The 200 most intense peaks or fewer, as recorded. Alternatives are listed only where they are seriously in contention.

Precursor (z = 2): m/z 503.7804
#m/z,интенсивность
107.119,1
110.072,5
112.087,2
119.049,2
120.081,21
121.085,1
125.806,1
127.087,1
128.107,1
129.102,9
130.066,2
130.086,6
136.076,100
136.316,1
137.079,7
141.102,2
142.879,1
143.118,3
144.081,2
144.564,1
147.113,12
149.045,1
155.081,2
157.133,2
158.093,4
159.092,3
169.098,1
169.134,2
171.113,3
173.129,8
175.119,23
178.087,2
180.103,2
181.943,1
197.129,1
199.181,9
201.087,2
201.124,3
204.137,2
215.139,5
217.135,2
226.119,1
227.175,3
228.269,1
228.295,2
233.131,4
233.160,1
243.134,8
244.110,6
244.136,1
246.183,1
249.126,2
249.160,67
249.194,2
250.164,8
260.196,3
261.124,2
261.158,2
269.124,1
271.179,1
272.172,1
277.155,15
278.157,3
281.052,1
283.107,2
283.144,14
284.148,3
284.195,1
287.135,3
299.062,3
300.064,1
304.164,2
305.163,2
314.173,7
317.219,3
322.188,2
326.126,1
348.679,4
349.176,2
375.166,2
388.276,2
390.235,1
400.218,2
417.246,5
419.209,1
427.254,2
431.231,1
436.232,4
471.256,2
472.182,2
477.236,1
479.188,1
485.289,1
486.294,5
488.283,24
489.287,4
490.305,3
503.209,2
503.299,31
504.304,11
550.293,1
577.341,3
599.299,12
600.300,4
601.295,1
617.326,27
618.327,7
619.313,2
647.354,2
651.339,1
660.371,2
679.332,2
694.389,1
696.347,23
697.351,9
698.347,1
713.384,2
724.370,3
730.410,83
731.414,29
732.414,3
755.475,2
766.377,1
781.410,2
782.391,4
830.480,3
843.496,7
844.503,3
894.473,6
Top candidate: YILEALER
Est. probability: 99%
Mods: none | Elemental formula: C46H75N11O14 | Monoisotopic mass: 1005.5495 Da | Precursor mass error: -3.2 ppm | Matched intensity: 59% | Backbone bonds with an ion: 7 of 7 | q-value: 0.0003 | Observed mass: 1005.546 Da | Order not shown by the fragments: none
Identified fragments: 175.12 = y1, 304.16 = y2, 417.25 = y3, 488.28 = y4, 617.33 = y5, 730.41 = y6, 843.50 = y7, 277.16 = b2, 390.24 = b3, 158.09 = y1-NH3, 287.14 = y2-NH3, 400.22 = y3-NH3, 471.26 = y4-NH3, 713.38 = y6-NH3, 249.16 = a2, 199.18 = int IL-CO, 201.09 = int EA, 215.14 = int LE-CO, 227.18 = int IL, 243.13 = int LE, 314.17 = int LEA, 427.25 = int ILEA, 112.09 = imm. R-NH3, 136.08 = imm. Y, 137.08 = imm. Y iso1, 244.14 = int LE iso1, 250.16 = a2 iso1, 278.16 = b2 iso1, 489.29 = y4 iso1, 618.33 = y5 iso1, 731.41 = y6 iso1, 732.41 = y6 iso2, 844.50 = y7 iso1

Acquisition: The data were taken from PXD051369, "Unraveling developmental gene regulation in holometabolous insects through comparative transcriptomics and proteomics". The sample derives from Bombyx mori. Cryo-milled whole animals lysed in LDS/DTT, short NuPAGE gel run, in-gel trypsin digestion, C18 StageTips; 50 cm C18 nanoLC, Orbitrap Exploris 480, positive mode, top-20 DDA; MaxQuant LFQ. The sample: material: whole animal; time: egg, freshly laid (white); stage: egg. Protein cleavage by trypsin. The spectra come from Orbitrap Exploris 480, and fragmentation was by HCD.